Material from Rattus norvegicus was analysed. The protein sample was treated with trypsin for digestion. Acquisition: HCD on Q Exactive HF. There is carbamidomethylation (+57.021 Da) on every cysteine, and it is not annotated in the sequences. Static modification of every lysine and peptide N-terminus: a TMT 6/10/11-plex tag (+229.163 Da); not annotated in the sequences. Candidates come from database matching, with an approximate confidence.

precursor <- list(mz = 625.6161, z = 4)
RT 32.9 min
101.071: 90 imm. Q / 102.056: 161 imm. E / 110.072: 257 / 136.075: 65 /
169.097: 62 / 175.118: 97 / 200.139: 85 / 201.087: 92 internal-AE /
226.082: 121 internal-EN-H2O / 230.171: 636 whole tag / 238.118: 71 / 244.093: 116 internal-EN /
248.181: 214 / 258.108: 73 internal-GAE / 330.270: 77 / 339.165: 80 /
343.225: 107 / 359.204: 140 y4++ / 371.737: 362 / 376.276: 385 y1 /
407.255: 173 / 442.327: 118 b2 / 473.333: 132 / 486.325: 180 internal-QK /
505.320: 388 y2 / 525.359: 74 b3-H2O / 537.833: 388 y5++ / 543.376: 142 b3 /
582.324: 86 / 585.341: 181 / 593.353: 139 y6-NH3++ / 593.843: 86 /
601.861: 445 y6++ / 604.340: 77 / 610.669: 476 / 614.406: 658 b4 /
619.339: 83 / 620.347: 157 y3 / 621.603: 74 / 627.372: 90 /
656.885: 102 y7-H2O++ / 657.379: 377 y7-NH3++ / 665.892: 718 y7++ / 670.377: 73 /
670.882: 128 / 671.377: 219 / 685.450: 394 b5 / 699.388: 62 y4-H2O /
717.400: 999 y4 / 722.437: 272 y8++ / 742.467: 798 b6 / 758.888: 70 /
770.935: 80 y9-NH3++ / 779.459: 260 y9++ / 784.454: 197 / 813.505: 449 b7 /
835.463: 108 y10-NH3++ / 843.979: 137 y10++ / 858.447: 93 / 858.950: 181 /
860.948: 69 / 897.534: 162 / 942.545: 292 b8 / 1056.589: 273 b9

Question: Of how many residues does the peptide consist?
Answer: Residues: 17.

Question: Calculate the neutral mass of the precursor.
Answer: First m/z − 1.00728, then × 4: 2498.435 Da.

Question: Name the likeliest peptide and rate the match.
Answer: {"IVTAAGAENIQQKPDEK": "99%"}

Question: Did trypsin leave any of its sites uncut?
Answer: No missed sites.

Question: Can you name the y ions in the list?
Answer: y1, y2, y3, y4, y5, y6, y7, y8, y9 and y10.

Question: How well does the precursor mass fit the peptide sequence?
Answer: The error is +1.6 ppm relative to the theoretical m/z of 625.6151.

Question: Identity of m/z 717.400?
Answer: m/z: 717.400 | Ion: y4 | Description: the last 4 residues (PDEK), charge 1+